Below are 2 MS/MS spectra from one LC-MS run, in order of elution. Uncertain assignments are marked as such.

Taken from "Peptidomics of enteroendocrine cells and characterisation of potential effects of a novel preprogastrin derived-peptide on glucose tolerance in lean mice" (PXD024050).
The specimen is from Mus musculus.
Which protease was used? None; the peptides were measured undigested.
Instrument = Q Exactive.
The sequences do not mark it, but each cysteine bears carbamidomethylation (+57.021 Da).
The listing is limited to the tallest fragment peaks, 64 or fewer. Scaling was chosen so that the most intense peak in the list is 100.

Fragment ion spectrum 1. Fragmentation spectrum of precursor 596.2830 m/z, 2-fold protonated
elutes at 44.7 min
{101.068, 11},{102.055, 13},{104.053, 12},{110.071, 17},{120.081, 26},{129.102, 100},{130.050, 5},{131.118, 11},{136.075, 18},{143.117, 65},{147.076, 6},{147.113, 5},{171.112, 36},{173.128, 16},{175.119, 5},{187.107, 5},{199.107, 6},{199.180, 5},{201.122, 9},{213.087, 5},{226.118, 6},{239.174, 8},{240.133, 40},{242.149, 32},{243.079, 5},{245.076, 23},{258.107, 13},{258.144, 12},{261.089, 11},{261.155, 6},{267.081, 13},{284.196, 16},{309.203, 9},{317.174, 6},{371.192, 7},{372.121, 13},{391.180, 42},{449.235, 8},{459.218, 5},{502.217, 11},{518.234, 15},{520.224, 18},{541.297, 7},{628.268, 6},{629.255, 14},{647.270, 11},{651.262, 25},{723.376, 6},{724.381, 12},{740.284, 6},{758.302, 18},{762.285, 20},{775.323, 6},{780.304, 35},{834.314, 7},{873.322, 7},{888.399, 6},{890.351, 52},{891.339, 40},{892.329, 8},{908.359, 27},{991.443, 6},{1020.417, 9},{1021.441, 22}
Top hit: GLIQEMEKED
How sure: near certain, 98%
Organism: Mus musculus
Annotated peaks: 391.180 -> y3, 520.224 -> y4, 651.262 -> y5, 780.304 -> y6, 908.359 -> y7, 1021.441 -> y8, 171.112 -> b2, 284.196 -> b3, 541.297 -> b5, 245.076 -> y2-H2O, 502.217 -> y4-H2O, 762.285 -> y6-H2O, 890.351 -> y7-H2O, 891.339 -> y7-NH3, 143.117 -> a2, 240.133 -> internal EK-H2O, 242.149 -> internal IQ, 243.079 -> internal EM-H2O, 258.107 -> internal QE, 258.144 -> internal EK, 261.089 -> internal EM, 371.192 -> internal IQE, 102.055 -> immonium E, 104.053 -> immonium M

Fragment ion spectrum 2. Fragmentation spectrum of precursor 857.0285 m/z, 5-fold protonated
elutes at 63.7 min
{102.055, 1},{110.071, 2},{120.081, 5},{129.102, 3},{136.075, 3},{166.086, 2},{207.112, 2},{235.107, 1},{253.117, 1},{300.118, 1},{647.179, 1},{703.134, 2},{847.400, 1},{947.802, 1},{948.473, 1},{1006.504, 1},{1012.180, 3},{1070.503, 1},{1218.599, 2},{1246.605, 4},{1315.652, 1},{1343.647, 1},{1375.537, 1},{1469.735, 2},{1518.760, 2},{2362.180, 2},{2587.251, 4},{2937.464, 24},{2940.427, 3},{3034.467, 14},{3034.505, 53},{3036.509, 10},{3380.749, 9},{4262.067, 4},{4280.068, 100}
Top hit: unidentified